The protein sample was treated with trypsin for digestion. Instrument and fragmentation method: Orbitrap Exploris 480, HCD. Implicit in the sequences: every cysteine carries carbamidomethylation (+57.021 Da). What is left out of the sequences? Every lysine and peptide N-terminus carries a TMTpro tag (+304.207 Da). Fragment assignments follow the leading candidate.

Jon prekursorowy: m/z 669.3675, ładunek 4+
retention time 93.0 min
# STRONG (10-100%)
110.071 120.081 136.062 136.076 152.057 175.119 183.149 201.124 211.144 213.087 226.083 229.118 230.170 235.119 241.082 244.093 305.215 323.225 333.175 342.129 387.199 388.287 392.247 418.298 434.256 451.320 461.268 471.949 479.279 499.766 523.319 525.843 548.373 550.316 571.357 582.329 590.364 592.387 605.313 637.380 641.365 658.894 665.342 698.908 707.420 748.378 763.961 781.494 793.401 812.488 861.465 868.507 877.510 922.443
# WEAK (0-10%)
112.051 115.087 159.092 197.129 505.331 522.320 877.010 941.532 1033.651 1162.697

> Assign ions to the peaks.
y(1): 175.119
y(5): 571.357
y(7): 781.494
y(9)++: 525.843
y(10)++: 590.364
y(11)++: 658.894
y(12)++: 707.420
y(12)+++: 471.949
y(13)++: 763.961
y(14)++: 812.488
y(15)++: 877.010
y(16)++: 941.532
b(1): 392.247
b(2): 479.279
b(3): 550.316
b(4): 665.342
b(5): 793.401
b(6): 922.443
b(11)++: 748.378
y(9)-NH3: 1033.651
y(10)-NH3: 1162.697
y(12)-NH3++: 698.908
b(2)-H2O: 461.268
a(3): 522.320
internal PL-CO: 183.149
internal PV: 197.129
internal LS: 201.124
internal PL: 211.144
internal PH: 235.119
internal DQ: 244.093
imm. H: 110.071
whole tag: 305.215
y(15)++ 13C: 877.510

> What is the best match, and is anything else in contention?
SSADQEEPLPHELRPLPVLSR
P(correct): 99%
Competing matches: nothing close

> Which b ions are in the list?
b1, b2, b3, b4, b5, b6 and b11.

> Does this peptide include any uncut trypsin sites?
There are none.

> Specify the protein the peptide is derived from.
Germinal-center associated nuclear protein (MCM3AP, O60318), residues 679 to 699.

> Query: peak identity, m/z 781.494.
At m/z 781.494 the ion is y(7), which denotes the last 7 residues (PLPVLSR), charge 1+.